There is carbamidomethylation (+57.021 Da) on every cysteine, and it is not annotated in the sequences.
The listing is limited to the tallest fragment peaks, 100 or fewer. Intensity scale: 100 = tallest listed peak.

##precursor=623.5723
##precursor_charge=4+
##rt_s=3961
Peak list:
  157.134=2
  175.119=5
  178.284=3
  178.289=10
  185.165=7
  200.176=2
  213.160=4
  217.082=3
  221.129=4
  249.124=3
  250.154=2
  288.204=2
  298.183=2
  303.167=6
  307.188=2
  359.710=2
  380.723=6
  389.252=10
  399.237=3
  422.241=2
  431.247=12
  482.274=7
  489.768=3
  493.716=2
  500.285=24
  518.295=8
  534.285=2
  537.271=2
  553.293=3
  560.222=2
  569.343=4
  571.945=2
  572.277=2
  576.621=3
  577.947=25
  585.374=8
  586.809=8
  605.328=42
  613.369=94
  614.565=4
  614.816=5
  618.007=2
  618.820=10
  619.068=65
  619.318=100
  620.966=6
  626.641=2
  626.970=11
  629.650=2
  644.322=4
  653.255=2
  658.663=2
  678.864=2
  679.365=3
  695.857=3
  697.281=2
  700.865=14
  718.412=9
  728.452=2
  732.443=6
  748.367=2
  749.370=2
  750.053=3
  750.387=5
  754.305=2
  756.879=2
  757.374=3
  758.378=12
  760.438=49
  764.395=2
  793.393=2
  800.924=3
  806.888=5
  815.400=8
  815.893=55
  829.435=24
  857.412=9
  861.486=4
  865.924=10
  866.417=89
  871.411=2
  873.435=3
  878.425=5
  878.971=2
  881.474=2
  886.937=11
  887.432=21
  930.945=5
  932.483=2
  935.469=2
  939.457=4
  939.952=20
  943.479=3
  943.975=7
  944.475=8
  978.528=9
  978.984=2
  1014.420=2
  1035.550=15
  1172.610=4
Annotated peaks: 175.119 y1; 288.204 y2; 389.252 y3; 518.295 y4; 605.328 y5; 303.167 y5^2; 718.412 y6; 359.710 y6^2; 881.474 y7; 978.528 y8; 489.768 y8^2; 1035.550 y9; 1172.610 y10; 586.809 y10^2; 644.322 y11^2; 700.865 y12^2; 758.378 y13^2; 815.400 y14^2; 865.924 y15^2; 939.457 y16^2; 626.641 y16^3; 399.237 b3; 500.285 b4; 613.369 b5; 307.188 b5^2; 760.438 b6; 380.723 b6^2; 861.486 b7; 431.247 b7^2; 756.879 b13^2; 537.271 b14^3; 886.937 b15^2; 943.479 b16^2; 749.370 y13-H2O^2; 806.888 y14-NH3^2; 857.412 y15-NH3^2; 930.945 y16-NH3^2; 482.274 b4-H2O; 298.183 b5-H2O^2; 422.241 b7-H2O^2; 748.367 b13-NH3^2; 878.425 b15-NH3^2; 585.374 a5; 732.443 a6; 618.820 parent-H2O^4; 619.068 parent-NH3^4; 217.082 int SE; 221.129 int FT-CO; 249.124 int FT; 619.318 parent-NH3^4 isotope; 626.970 y16^3 isotope; 757.374 b13^2 isotope; 887.432 b15^2 isotope; 939.952 y16^2 isotope; 943.975 b16^2 isotope; 944.475 b16^2 2nd isotope
Peptide call: RIETLFTNDLDHGPYISETLR as its M+1 isotope
Confidence: likely
Other candidates: RIETLFTN(+0.98)DLDHGPYISETLR (long shot)
Protein match: DNA-directed RNA polymerase subunit beta (rpoB, P0A8V4); Residues: 332-352; Species: Escherichia coli

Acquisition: The sample analysed here came from Escherichia coli. The sample: fraction: peptide SEC fraction 8. The protein sample was treated with trypsin for digestion. Measured on Orbitrap Fusion Lumos (HCD).